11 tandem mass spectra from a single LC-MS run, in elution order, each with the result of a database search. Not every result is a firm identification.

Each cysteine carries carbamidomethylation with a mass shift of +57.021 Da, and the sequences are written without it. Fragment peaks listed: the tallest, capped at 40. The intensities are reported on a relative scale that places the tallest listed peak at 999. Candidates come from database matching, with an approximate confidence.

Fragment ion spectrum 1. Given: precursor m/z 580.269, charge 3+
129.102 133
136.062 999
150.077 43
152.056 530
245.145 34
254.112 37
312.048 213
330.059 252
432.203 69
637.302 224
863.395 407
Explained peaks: 637.302: y5+, 863.395: y7+ +PE, 432.203: y7++
Sequences that fit:
- LS[Phospho]GKPQNAPEGYQNR | 0.60

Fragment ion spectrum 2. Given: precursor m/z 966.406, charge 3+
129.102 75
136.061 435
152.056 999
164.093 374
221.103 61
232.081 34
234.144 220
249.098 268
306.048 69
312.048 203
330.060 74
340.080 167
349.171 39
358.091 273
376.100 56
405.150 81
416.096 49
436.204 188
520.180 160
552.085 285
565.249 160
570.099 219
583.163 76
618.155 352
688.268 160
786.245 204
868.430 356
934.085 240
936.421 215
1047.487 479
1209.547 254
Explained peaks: 234.144: y2+ +SK, 349.171: y3+ +D, 436.204: y4+ +S, 565.249: y5+ +E, 936.421: y9+, 1209.547: y12+ +SSV, 1047.487: y21++, 249.098: b2+ +[Gln->pyro-Glu]-QH, 416.096: b3+ +S[Phospho], 618.155: b5+ +SD, 129.102: y1-H2O+, 405.150: b4-H3PO4+, 520.180: b5-H3PO4+, 786.245: b7-H2O+, 221.103: a2+
Sequences that fit:
- [Gln->pyro-Glu]-QHS[Phospho]SDSVSSINSATSHSSVGSNIESDSK | 0.70
- [Gln->pyro-Glu]-QHSS[Phospho]DSVSSINSATSHSSVGSNIESDSK | 0.15
The doubt is over which residue is modified.

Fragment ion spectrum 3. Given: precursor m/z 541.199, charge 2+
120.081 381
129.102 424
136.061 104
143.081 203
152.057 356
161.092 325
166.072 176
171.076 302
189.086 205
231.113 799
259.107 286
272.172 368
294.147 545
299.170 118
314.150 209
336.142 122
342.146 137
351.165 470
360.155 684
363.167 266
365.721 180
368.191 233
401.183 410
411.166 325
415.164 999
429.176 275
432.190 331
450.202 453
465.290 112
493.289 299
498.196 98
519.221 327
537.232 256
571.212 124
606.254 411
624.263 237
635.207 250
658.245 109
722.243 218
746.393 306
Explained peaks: 294.147: y2+ +M[Oxidation]K, 635.207: y5+ +SSS[Phospho], 722.243: y6+ +S, 259.107: b2+ +[Gln->pyro-Glu]-QF, 360.155: b3+ +T, 129.102: y1-H2O+, 363.167: y3-H3PO4+, 450.202: y4-H3PO4+, 537.232: y5-H3PO4+, 571.212: y5-CH4SO+, 624.263: y6-H3PO4+, 658.245: y6-CH4SO+, 342.146: b3-H2O+, 429.176: b4-H2O+, 231.113: a2+, 120.081: imm F
Sequences that fit:
- [Gln->pyro-Glu]-QFTSSSS[Phospho]M[Oxidation]K | 0.95
Cleavages seen: 4 of 8

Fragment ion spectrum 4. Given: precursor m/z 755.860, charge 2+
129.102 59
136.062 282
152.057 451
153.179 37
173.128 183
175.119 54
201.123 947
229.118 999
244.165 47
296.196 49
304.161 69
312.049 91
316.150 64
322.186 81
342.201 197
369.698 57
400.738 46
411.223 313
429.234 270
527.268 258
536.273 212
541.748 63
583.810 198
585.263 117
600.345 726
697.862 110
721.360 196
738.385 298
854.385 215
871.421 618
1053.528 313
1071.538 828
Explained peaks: 175.119: y1+ +R, 304.161: y2+ +E, 600.345: y5+ +PAK, 854.385: y7+ +SS[Phospho], 541.748: y9++ +LD, 585.263: y10++ +S, 229.118: b2+ +DL, 342.201: b3+ +I, 429.234: b4+ +S, 871.421: y8-H3PO4+, 1071.538: y10-H3PO4+, 536.273: y10-H3PO4++, 411.223: b4-H2O+, 201.123: a2+, 316.150: int(SLD)
Sequences that fit:
- DLISLDSS[Phospho]PAKER | 0.70
- DLISLDS[Phospho]SPAKER | 0.25
The doubt is over which residue is modified.

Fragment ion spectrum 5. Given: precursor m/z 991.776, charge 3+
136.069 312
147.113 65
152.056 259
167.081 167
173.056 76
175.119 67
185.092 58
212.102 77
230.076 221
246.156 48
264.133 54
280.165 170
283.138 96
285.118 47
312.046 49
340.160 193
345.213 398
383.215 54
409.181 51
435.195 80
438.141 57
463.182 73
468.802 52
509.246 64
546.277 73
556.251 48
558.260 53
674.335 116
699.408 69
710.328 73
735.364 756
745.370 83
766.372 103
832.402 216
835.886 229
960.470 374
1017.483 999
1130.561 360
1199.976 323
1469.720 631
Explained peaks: 175.119: y1+ +R, 246.156: y2+ +A, 383.215: y3+ +H, 546.277: y4+ +Y, 674.335: y6+ +GA, 745.370: y7+ +A, 832.402: y8+ +S, 960.470: y10+ +GA, 1017.483: y11+ +G, 509.246: y11++, 1130.561: y12+ +L, 1469.720: y16+, 735.364: y16++, 212.102: int(NP), 283.138: int(PGQ), 340.160: int(PGGQ), 438.141: int(CYN)
Sequences that fit:
- TS[Phospho]PGQFGALGACYNPGGQLGGASAGAYHAR | 0.80
- T[Phospho]SPGQFGALGACYNPGGQLGGASAGAYHAR | 0.10
The doubt is over which residue is modified.

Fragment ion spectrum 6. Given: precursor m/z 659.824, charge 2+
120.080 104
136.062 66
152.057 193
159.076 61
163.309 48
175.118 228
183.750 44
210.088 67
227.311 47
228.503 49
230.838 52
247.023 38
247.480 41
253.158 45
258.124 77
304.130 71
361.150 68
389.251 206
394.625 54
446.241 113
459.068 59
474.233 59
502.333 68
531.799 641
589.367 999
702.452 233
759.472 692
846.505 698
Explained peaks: 175.118: y1+ +R, 389.251: y3+ +LT, 502.333: y4+ +I, 589.367: y5+ +S, 702.452: y6+ +I, 759.472: y7+ +G, 846.505: y8+ +S, 159.076: b2+ +AS, 531.799: y10-H3PO4++, 120.080: imm F
Sequences that fit:
- ASS[Phospho]FSGISILTR | 0.95
- AS[Phospho]SFSGISILTR | 0.05
The doubt is over which residue is modified.
Cleavages seen: 8 of 11

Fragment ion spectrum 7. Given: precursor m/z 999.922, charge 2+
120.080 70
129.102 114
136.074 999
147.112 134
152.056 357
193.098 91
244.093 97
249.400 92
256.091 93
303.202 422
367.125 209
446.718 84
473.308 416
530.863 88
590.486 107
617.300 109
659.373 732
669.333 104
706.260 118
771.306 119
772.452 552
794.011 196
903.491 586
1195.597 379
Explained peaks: 147.112: y1+ +K, 303.202: y3+ +GV, 473.308: y5+ +GL, 659.373: y7+ +GE, 772.452: y8+ +L, 903.491: y9+ +M, 1195.597: y11+ +YE, 129.102: y1-H2O+, 706.260: b7-H3PO4+, 244.093: int(GEG), 136.074: imm Y
Sequences that fit:
- TGYES[Phospho]GEYEMLGEGLGVK | 0.75
- T[Phospho]GYESGEYEMLGEGLGVK | 0.10
The doubt is over which residue is modified.

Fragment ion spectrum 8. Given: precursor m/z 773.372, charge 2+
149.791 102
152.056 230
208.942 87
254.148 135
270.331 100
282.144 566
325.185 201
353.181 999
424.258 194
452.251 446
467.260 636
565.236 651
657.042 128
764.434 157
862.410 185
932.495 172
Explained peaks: 565.236: y5+, 862.410: y8+ +PTV, 282.144: b3+ +[Gln->pyro-Glu]-QGI, 353.181: b4+ +A, 452.251: b5+ +V, 467.260: y5-H3PO4+, 764.434: y8-H3PO4+, 254.148: a3+, 325.185: a4+, 424.258: a5+
Sequences that fit:
- [Gln->pyro-Glu]-QGIAVMTPTVPGS[Phospho]PK | 0.90
Cleavages seen: 5 of 14

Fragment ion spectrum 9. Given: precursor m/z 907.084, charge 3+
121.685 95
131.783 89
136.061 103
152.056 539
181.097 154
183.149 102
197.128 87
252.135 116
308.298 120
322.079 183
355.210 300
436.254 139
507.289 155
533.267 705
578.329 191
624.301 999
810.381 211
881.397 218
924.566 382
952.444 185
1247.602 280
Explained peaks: 533.267: y5+, 810.381: y7+ +NY, 881.397: y8+ +A, 952.444: y9+ +A, 1247.602: y12+ +PPT, 624.301: y12++, 181.097: b2-H3PO4+, 252.135: b3-H3PO4+, 436.254: b5-H3PO4+, 507.289: b6-H3PO4+, 578.329: b7-H3PO4+
Sequences that fit:
- T[Phospho]PAALAALS[Phospho]LTGSGTPPTAANYPSSSR | 0.30
- T[Phospho]PAALAALSLTGS[Phospho]GTPPTAANYPSSSR | 0.25
- T[Phospho]PAALAALSLTGSGT[Phospho]PPTAANYPSSSR | 0.20
- T[Phospho]PAALAALSLT[Phospho]GSGTPPTAANYPSSSR | 0.15
The doubt is over which residue is modified.

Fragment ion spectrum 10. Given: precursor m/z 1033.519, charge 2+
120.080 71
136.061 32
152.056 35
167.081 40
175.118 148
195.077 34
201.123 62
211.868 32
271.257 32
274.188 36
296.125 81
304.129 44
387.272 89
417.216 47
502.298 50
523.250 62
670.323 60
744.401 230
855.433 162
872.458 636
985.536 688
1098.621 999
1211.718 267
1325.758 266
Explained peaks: 175.118: y1+ +R, 274.188: y2+ +V, 387.272: y3+ +I, 502.298: y4+ +D, 744.401: y6+ +NQ, 872.458: y7+ +Q, 985.536: y8+ +I, 1098.621: y9+ +L, 1211.718: y10+ +I, 1325.758: y11+ +N, 201.123: b2+ +LS, 855.433: y7-NH3+, 417.216: b4-H3PO4+, 120.080: imm F
Sequences that fit:
- LSFS[Phospho]PENILIQNQDIVR | 0.98
Cleavages seen: 11 of 16

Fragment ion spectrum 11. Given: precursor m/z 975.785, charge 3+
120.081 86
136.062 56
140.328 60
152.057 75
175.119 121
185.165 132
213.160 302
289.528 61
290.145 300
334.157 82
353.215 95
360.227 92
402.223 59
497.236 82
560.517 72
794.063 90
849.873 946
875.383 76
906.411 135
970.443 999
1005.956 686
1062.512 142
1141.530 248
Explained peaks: 175.119: y1+ +R, 290.145: y2+ +D, 213.160: b2+ +VI, 360.227: b3+ +F, 849.873: y15-H3PO4++, 906.411: y16-H3PO4++, 970.443: y18-H3PO4++, 1005.956: y19-H3PO4++, 1141.530: y22-H3PO4++, 185.165: a2+, 334.157: int(FW), 497.236: int(PLNGD), 120.081: imm F
Sequences that fit:
- VIFWSALAGAIPLNGDS[Phospho]EEEANRDDR | 0.90
Cleavages seen: 4 of 25

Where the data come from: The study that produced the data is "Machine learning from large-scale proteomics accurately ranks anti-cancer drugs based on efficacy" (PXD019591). Sample origin: Homo sapiens. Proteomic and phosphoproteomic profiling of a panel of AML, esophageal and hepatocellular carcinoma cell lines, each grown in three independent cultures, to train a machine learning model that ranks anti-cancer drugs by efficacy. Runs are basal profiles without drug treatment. Experimental condition: material: cancer cell line. The proteins were cleaved with trypsin. Instrument: Q Exactive Plus.